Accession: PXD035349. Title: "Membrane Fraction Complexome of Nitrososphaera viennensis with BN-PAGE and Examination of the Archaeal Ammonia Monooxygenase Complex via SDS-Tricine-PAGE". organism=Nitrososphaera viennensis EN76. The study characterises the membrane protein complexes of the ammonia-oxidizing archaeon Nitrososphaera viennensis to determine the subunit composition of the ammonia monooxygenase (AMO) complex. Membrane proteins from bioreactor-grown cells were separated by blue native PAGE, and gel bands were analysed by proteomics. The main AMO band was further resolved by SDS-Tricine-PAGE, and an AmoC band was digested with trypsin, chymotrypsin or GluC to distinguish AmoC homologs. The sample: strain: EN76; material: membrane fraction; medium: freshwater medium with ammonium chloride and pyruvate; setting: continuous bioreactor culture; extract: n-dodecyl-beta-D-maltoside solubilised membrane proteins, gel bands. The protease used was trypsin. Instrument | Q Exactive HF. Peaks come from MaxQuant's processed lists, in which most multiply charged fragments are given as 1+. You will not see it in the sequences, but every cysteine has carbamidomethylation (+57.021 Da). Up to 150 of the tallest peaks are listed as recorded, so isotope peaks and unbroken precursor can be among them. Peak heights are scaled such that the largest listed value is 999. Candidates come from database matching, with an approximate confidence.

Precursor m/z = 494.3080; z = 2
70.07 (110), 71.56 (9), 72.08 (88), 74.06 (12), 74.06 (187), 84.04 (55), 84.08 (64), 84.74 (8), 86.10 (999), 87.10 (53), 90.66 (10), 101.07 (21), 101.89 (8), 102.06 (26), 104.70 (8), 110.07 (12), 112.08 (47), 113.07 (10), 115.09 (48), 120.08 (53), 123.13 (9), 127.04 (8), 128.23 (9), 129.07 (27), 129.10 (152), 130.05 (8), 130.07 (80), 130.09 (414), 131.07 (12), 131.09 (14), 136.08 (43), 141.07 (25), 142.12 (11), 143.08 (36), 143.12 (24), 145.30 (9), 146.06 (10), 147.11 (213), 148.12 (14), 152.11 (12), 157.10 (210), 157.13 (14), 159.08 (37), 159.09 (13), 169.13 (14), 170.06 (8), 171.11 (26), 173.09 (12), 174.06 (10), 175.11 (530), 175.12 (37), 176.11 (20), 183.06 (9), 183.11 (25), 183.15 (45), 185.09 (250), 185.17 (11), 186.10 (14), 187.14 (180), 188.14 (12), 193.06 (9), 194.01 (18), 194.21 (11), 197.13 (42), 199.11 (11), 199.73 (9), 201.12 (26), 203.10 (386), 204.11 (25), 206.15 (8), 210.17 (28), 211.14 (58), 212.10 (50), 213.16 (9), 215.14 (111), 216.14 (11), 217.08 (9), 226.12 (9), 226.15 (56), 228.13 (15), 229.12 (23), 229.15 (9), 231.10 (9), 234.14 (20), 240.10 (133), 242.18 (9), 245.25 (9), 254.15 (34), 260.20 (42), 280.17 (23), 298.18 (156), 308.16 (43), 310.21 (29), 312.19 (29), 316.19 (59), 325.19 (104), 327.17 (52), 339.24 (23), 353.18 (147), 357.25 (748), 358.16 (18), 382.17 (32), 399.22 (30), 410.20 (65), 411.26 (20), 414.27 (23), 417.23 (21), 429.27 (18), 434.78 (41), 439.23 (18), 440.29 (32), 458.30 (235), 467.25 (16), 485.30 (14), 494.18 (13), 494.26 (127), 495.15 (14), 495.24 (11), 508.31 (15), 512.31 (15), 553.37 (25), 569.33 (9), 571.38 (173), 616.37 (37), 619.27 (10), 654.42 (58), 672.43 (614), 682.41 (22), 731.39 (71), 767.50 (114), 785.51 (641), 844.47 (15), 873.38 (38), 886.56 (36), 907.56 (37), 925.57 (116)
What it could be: {"TTLTLTPLK": "firm, 99%"}
Elemental formula: C45H82N10O14 | Explained intensity: 72% | Bond coverage: 8 of 8 | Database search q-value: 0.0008 | Precursor neutral mass: 986.601 Da
Fragment matches:
147.11 → y1
260.20 → y2
357.25 → y3
458.30 → y4
571.38 → y5
672.43 → y6
785.51 → y7
886.56 → y8
203.10 → b2
316.19 → b3
417.23 → b4
129.10 → y1-H2O
130.09 → y1-NH3
242.18 → y2-H2O
339.24 → y3-H2O
440.29 → y4-H2O
553.37 → y5-H2O
654.42 → y6-H2O
767.50 → y7-H2O
434.78 → y8-H2O++
185.09 → b2-H2O
298.18 → b3-H2O
399.22 → b4-H2O
512.31 → b5-H2O
74.06 → a1
175.11 → a2
485.30 → p-H2O++
171.11 → int. TP-CO
183.15 → int. PL-CO
187.14 → int. TL-CO
197.13 → int. TL-H2O
199.11 → int. TP
211.14 → int. PL
215.14 → int. TL
312.19 → int. LTP
429.27 → int. TLTL
70.07 → Imm-P
84.08 → Imm-K-NH3
86.10 → Imm-L/I
87.10 → Imm-L/I isotope
131.09 → y1-NH3 isotope
148.12 → y1 isotope
176.11 → a2 isotope
186.10 → b2-H2O isotope
204.11 → b2 isotope
216.14 → int. TL isotope